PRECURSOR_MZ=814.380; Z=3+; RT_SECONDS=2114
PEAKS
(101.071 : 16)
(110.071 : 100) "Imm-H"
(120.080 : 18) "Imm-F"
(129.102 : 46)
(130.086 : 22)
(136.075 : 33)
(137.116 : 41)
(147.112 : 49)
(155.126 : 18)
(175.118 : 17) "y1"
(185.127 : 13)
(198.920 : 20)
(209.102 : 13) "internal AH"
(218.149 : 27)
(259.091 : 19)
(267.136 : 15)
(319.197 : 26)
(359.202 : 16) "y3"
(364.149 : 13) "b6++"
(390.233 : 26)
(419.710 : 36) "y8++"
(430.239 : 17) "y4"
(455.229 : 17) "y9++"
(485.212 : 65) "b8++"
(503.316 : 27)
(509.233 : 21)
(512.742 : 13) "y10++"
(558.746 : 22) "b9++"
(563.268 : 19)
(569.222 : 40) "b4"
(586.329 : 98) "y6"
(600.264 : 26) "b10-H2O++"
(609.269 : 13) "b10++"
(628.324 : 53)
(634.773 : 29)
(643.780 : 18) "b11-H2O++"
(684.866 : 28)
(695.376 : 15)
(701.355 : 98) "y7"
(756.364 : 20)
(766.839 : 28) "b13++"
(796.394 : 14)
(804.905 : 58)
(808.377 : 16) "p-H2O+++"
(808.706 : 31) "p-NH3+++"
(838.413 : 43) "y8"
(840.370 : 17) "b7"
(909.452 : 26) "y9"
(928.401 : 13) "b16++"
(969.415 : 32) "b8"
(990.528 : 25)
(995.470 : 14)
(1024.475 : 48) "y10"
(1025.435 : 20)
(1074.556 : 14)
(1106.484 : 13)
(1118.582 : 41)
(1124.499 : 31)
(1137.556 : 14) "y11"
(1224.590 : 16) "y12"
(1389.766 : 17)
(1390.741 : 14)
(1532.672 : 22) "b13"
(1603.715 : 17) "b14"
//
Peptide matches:
1) RC[Carbamidomethyl]HDGTIEFTSIDAHN[Deamidated]GVAPSR [very strong]
Mods: carbamidomethylation on C2 and deamidation on N16; Backbone bonds with an ion: 15 of 21; Source protein: Serine/threonine-protein kinase VRK1 (VRK1, Q99986); Location: 219-240; Stretches of unproven order: R1-D4, G5-T6, G17-V18, P20-S21

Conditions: Sample source (organism): Homo sapiens. Experimental condition: strain: HEK293; material: cells; extract: total proteome; method: SILAC labelling; fraction: 11. Digested with trypsin. Fragmentation mode: HCD.